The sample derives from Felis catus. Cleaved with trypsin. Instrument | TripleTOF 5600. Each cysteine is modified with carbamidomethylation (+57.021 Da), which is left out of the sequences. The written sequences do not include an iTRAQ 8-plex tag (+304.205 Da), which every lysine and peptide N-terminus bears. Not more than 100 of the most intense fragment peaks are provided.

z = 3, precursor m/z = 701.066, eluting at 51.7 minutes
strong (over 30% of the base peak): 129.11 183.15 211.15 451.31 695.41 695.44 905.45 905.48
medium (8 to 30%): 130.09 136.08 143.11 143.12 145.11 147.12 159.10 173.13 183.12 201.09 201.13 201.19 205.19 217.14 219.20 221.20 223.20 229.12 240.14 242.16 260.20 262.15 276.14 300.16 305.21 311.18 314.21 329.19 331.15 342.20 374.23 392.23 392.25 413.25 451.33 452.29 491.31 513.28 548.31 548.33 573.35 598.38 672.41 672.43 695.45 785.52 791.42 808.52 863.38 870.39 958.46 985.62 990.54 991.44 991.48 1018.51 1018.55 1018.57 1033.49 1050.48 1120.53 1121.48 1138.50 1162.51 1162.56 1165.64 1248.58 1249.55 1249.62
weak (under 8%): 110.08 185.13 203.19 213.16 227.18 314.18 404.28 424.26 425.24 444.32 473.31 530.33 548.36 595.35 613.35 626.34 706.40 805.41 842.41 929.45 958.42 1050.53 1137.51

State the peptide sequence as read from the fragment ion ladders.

With m/z 701.066 and charge 3+, the precursor has a neutral mass of 2100.176 Da.

y series, reading in from the C-terminus, initial value water plus a proton (19.018):
y1 451.31: +432.29 = K(+304.21)
y2 598.38: +147.07 = F
y3 695.44: +97.06 = P
y4 808.52: +113.08 = L/I
Intact peptide (MH+) less the final y ion: 1292.66 = a gap of unknown composition

Series: b; read from: N-terminus; start: a proton (1.007):
b1 392.25: +391.24 = S with the terminal +304.21
b2 491.31: +99.06 = V
b3 548.33: +57.02 = G
b(n) 905.48: +357.15 = a gap of unknown composition
b(n) 1018.57: +113.09 = L/I
b(n) 1165.64: +147.07 = F

b 1165.64 plus y 808.52 differs from the neutral mass plus two protons by 128.03 = Q

Partial sequence: SVG<gap 357.15>LFQLPFK. Read L as L or I.

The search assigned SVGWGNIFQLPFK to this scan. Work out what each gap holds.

357.15 = WGN (calculated 357.144)
Total: 2100.198 Da calculated, 2100.176 Da from the precursor.

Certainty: confident, 99%
Labelled peaks: 905.48 [b6], 695.44 [y3], 695.41 [precursor-17(3+)], 451.31 [y1], 1018.57 [b7], 598.38 [y2], 491.31 [b2], 548.33 [b3], 392.25 [b1], 1165.64 [b8], 808.52 [y4], 473.31 [b2-18], 530.33 [b3-18]